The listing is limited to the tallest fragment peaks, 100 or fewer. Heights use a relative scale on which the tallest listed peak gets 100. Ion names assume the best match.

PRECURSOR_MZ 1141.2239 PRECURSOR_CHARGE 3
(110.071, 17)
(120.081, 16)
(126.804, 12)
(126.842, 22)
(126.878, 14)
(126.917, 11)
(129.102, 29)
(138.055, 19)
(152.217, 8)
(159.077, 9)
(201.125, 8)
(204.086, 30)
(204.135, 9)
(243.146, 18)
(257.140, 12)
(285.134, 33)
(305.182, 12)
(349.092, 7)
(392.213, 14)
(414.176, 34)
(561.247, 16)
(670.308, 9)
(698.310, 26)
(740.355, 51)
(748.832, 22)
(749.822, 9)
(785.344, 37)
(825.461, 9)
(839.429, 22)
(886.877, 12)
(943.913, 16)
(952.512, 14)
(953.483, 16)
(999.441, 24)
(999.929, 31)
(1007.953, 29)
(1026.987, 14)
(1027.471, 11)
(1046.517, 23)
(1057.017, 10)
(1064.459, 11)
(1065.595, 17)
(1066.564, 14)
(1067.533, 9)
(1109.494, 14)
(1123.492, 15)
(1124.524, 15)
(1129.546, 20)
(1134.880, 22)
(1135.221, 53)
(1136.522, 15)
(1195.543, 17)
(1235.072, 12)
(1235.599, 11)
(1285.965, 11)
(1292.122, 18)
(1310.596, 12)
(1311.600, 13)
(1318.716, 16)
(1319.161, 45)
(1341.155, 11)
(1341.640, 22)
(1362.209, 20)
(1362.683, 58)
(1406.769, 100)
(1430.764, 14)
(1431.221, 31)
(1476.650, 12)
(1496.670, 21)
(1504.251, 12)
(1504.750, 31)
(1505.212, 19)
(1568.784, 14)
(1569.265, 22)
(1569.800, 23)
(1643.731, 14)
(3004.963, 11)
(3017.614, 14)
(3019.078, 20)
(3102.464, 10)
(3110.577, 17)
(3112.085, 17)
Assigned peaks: imm H = 110.071, imm F = 120.081, y1-H2O+ = 129.102, int(TG) = 159.077, y2+ = 204.135, a2+ = 257.140, b2+ = 285.134, y3+ = 305.182, y4+ = 392.213, b3+ = 414.176, b4+ = 561.247, a5+ = 670.308, b5+ = 698.310, y7+ = 740.355, b13++ = 748.832, b6+ = 785.344, y15++ = 825.461, y8+ = 839.429, b15++ = 886.877, y9+ = 952.512, b17-H2O++ = 999.441, b17-NH3++ = 999.929, y28+++ = 1046.517, y10+ = 1065.595, p-H2O+++ = 1135.221, b10+ = 1195.543, b22++ = 1292.122, b11+ = 1310.596, b11+ iso1 = 1311.600, y24++ = 1319.161, b23++ = 1341.640, y25++ = 1362.683, y13+ = 1406.769, y26++ = 1431.221, b13+ = 1496.670, y27++ = 1504.750, y28++ = 1569.265, b14+ = 1643.731
ID: FHEFHSPALEDADFEN(deam)KPMILLVGQYSTGK, 0.85 or FHEFHSPALEDADFENKPMILLVGQYSTGK via the M+1 peak, 0.10
Either deamidation, or the instrument picked a heavier isotope.
Modified residues: deamidation on N16
Molecular formula: C156H229N37O48S
Monoisotopic mass: 3420.6336 Da
Mass error: +4.7 ppm
Bonds covered: 18 of 29
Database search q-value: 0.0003
Observed mass: 3420.650 Da
Stretches of unproven order: F1-H2, P7-E10, A12-D13, N16-K17, P18-I20, G24-Y26, G29-K30

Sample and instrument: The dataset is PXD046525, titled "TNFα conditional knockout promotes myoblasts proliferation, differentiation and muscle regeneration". Origin (species): Mus musculus. Nuclear/cytoplasmic protein kit extraction, sonication, acetone precipitation, trypsin digestion, DTT/IAA; nanoLC (EASY-nLC 1200, 25 cm C18, 90 min gradient) on Orbitrap Exploris 480 with FAIMS (-45/-65 V), DDA top-25 HCD. Sample conditions: material: primary myoblasts; genotype: floxed control (Tnf flox); time: 2 days differentiation; extract: cytoplasmic protein fraction. Digestion enzyme: trypsin. Recorded with HCD fragmentation (instrument: Orbitrap Exploris 480).